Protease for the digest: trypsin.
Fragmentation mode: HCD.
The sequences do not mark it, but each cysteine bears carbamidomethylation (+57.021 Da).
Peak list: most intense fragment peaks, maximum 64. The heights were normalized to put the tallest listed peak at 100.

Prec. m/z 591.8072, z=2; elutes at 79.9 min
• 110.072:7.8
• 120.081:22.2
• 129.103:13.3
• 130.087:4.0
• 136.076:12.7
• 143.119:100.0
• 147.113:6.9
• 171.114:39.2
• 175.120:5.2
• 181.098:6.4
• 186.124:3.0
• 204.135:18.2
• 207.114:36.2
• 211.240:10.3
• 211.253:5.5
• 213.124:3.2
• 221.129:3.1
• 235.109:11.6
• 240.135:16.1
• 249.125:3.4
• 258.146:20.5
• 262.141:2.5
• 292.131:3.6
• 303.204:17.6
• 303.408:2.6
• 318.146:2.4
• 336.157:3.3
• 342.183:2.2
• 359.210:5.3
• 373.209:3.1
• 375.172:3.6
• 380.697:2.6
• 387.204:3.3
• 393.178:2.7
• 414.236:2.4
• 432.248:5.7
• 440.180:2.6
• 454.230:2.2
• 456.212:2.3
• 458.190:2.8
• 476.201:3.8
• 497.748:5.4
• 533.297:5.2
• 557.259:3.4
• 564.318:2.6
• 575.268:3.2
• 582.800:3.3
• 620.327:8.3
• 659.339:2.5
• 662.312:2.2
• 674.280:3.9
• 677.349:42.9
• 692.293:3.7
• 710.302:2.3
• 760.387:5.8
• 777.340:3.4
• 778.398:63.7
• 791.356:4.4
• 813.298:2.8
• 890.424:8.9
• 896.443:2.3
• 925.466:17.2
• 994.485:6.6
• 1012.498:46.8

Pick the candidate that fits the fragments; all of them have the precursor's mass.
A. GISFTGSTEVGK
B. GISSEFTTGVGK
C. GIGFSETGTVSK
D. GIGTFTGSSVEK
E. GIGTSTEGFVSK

A

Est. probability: 99%
Peak identities: 120.081 -> imm(F) | 129.103 -> y(1)-H2O | 130.087 -> y(1)-NH3 | 143.119 -> a(2) | 147.113 -> y(1) | 171.114 -> b(2) | 186.124 -> y(2)-H2O | 204.135 -> y(2) | 207.114 -> int. SF-CO | 221.129 -> int. FT-CO | 235.109 -> int. SF | 240.135 -> b(3)-H2O | 249.125 -> int. FT | 258.146 -> b(3) | 303.204 -> y(3) | 318.146 -> int. SFT-H2O | 336.157 -> int. SFT | 380.697 -> y(8)-H2O++ | 387.204 -> b(4)-H2O | 393.178 -> int. SFTG | 414.236 -> y(4)-H2O | 432.248 -> y(4) | 454.230 -> y(9)-H2O++ | 497.748 -> y(10)-H2O++ | 533.297 -> y(5) | 582.800 -> parent-H2O++ | 620.327 -> y(6) | 659.339 -> y(7)-H2O | 677.349 -> y(7) | 760.387 -> y(8)-H2O | 778.398 -> y(8) | 925.466 -> y(9) | 994.485 -> y(10)-H2O | 1012.498 -> y(10)